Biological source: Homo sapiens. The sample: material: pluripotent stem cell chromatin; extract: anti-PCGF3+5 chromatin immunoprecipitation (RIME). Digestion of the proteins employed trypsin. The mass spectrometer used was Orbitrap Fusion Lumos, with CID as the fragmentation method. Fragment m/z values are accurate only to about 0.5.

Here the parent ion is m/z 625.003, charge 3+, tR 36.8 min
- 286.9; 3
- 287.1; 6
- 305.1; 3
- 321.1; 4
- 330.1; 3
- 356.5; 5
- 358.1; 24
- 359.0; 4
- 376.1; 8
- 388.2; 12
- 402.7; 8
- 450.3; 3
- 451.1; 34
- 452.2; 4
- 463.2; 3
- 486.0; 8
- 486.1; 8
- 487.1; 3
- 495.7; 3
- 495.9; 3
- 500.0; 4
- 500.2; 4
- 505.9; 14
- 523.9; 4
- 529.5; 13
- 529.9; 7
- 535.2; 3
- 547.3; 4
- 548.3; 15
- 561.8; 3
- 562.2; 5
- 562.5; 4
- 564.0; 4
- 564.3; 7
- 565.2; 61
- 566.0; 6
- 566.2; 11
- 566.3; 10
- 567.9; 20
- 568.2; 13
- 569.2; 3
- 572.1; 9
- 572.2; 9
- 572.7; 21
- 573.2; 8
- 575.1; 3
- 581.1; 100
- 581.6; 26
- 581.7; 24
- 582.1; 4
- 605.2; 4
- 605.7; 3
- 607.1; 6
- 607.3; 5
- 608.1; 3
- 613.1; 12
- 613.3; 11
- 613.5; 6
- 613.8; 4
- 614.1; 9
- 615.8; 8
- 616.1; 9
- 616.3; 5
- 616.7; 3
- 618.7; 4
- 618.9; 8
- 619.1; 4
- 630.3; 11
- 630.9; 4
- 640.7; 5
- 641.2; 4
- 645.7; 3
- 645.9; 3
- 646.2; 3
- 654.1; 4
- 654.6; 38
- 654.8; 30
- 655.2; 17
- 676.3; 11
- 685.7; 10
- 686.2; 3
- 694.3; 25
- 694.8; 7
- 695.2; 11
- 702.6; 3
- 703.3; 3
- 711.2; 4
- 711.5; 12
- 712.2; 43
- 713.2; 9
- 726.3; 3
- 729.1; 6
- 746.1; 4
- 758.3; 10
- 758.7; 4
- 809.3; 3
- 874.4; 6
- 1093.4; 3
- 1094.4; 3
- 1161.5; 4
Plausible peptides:
* (tmtpro)-M(ox)HSQPR(cit)SRGRPSR: 35%
* (tmtpro)-M(ox)HSQPRSR(cit)GRPSR: 25%
* (tmtpro)-M(ox)HSQPRSRGR(cit)PSR: 15%
* (tmtpro)-M(ox)HSQ(deam)PRSRGRPSR: 10%
Protein: YTH domain-containing protein 1 (YTHDC1, Q96MU7) | Taxon: Homo sapiens | Neutral mass: 1871.987 Da
What each peak is (top candidate): 572.2 (y5) | 711.5 (y12++) | 676.3 (b3) | 451.1 (b5++) | 758.3 (b10++) | 505.9 (b10+++)